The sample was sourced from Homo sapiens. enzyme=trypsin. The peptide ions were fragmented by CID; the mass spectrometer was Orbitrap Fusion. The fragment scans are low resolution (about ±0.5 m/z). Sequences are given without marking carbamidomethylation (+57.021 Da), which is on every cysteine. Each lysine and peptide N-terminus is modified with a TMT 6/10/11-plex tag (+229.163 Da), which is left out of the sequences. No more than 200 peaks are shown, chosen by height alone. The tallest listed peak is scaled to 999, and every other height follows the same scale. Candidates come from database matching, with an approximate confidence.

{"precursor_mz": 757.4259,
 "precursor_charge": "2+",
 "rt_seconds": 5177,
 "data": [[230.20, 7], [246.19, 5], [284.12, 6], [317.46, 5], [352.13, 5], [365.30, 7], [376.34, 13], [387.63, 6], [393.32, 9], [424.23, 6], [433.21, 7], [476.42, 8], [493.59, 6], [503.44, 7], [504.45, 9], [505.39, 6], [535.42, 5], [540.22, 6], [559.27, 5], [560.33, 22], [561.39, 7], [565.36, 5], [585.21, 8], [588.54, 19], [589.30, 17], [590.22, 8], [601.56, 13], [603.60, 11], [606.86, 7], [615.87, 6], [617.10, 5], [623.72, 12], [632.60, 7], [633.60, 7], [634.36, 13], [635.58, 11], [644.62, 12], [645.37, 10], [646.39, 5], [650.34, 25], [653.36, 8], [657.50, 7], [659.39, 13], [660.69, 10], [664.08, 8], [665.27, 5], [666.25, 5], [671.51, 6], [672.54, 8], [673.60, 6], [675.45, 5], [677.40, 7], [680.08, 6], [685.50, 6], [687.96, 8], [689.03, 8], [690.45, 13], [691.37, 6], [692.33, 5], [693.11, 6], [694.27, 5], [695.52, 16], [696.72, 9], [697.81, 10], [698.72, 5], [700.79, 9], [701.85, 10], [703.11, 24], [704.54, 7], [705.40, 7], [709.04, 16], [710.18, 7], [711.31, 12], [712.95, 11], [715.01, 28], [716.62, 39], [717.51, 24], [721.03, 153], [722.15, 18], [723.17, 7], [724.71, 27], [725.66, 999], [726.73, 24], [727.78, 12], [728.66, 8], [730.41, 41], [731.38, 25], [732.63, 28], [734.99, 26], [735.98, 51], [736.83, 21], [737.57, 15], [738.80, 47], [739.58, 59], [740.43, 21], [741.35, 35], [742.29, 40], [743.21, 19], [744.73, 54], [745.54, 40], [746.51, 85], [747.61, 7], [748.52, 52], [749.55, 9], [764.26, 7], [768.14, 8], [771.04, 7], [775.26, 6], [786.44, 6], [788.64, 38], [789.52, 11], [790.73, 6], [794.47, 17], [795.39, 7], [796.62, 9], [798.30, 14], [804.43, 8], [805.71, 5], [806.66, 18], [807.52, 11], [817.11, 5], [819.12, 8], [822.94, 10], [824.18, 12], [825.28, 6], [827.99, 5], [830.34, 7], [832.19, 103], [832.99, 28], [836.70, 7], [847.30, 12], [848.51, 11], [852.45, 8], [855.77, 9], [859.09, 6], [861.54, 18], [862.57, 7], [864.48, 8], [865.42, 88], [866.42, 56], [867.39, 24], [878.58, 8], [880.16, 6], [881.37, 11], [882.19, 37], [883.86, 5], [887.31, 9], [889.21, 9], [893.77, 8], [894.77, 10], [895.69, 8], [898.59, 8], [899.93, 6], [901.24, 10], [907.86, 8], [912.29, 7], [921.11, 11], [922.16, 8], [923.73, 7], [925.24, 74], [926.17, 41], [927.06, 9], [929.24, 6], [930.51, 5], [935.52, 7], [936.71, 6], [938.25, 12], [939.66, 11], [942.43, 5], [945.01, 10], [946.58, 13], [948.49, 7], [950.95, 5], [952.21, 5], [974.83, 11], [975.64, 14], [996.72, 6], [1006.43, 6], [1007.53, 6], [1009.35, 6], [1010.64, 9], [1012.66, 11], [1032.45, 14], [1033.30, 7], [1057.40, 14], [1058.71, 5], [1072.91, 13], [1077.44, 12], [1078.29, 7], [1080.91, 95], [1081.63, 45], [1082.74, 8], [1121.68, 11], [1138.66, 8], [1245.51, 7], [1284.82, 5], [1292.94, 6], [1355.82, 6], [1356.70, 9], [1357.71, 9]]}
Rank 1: YM(ox)IGNSVQK
Match probability: 90%
Elemental formula: C61[13C]8H114N14[15N]2O19S; Calculated mass: 1512.8376 Da; Error: -0.2 ppm; Matched intensity: 1%; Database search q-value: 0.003; Protein's organism: Homo sapiens; Precursor neutral mass: 1512.837 Da
Interpreted peaks: 748.52 is precursor-H2O++